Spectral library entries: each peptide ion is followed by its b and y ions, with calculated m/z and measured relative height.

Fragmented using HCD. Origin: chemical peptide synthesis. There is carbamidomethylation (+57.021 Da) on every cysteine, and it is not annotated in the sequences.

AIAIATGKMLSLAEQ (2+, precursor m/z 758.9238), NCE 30
147.076;100 y1,185.128;62 b2,256.166;92 b3
276.119;22 y2,347.156;16 y3,369.250;21 b4
440.287;9 b5,460.240;10 y4,541.334;7 b6
547.272;7 y5,660.356;4 y6,726.451;5 b8
857.491;15 b9,970.575;12 b10,976.513;14 y9
1057.607;18 b11,1077.561;20 y10,1148.598;28 y11
1170.692;8 b12,1241.729;6 b13,1261.682;6 y12
1332.719;5 y13,1370.771;7 b14

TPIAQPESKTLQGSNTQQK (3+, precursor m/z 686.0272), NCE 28
147.113;2 y1,199.108;11 b2,275.171;2 y2
312.192;14 b3,383.229;14 b4,445.720;2 y8(2+)
504.278;2 y4,511.287;21 b5,527.282;3 b10(2+)
583.824;2 b11(2+),616.833;1 y11(2+),618.321;2 y5
647.854;2 b12(2+),660.349;6 y12(2+),705.353;3 y6
724.871;3 y13(2+),737.383;2 b7,762.374;19 y7
773.397;100 y14(2+),776.902;1 b15(2+),837.426;12 y15(2+)
872.945;41 y16(2+),890.433;11 y8,929.487;17 y17(2+)
952.510;2 b9,978.013;2 y18(2+),1003.517;4 y9
1104.564;5 y10

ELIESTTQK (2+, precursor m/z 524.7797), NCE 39
147.113;21 y1,243.134;84 b2,275.171;34 y2
356.218;2 b3,376.219;48 y3,477.267;27 y4
564.299;90 y5,693.341;100 y6,806.425;48 y7
919.509;1 y8

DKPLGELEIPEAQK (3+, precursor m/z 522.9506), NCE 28
147.113;2 y1,244.129;4 b2,275.171;2 y2
286.656;36 y5(2+),320.669;2 b6(2+),343.198;7 y6(2+)
346.208;6 y3,377.211;2 b7(2+),441.732;9 b8(2+)
454.266;1 b4,475.251;4 y4,511.287;2 b5
572.304;100 y5,640.330;21 b6,662.361;2 y12(2+)
685.388;15 y6,753.414;11 b7,814.430;10 y7
882.457;43 b8,927.515;1 y8,995.541;7 b9

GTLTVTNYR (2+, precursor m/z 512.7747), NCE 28
159.076;10 b2,175.119;3 y1,272.160;4 b3
326.674;2 y5(2+),338.182;5 y2,373.208;13 b4
377.198;2 y6(2+),433.740;9 y7(2+),452.225;13 y3
472.277;2 b5,553.273;88 y4,652.341;70 y5
753.389;100 y6,866.473;21 y7

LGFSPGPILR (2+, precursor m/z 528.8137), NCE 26
171.113;7 b2,175.119;2 y1,288.203;2 y2
318.181;14 b3,326.711;31 y6(2+),370.227;13 y7(2+)
405.213;18 b4,443.761;3 y8(2+),498.340;4 y4
502.266;2 b5,555.361;9 y5,652.414;100 y6
739.446;32 y7,886.515;6 y8,943.536;13 y9